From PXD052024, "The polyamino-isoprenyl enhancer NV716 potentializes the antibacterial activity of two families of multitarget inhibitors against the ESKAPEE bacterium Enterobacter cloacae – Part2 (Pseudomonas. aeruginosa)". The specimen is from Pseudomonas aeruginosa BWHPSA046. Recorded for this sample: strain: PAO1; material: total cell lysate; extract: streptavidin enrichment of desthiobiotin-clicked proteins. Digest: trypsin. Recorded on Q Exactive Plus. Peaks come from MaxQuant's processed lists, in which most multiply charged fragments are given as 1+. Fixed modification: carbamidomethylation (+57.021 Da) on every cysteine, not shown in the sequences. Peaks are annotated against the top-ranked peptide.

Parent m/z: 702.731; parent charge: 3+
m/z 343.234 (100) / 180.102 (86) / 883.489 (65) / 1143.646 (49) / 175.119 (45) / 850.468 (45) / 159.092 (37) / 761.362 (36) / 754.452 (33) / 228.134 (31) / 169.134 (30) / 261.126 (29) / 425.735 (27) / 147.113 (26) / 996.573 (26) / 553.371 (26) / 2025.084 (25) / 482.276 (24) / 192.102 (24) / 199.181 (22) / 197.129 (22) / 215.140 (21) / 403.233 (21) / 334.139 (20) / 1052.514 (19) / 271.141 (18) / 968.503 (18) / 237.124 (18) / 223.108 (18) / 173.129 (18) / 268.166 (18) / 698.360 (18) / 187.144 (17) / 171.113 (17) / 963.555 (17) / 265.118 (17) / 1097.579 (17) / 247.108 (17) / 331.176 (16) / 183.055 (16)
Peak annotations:
147.113 y1
343.234 y3
553.371 y5
754.452 y7
883.489 y8
996.573 y9
1143.646 y10
261.126 b2
850.468 b7
425.735 b7++
963.555 b8
482.276 b8++
197.129 b2-CH4SO
First choice: LM(ox)PLHK(carb)ALFIESNPIPVK, uncertain, 40%
Neutral mass: 2105.171 Da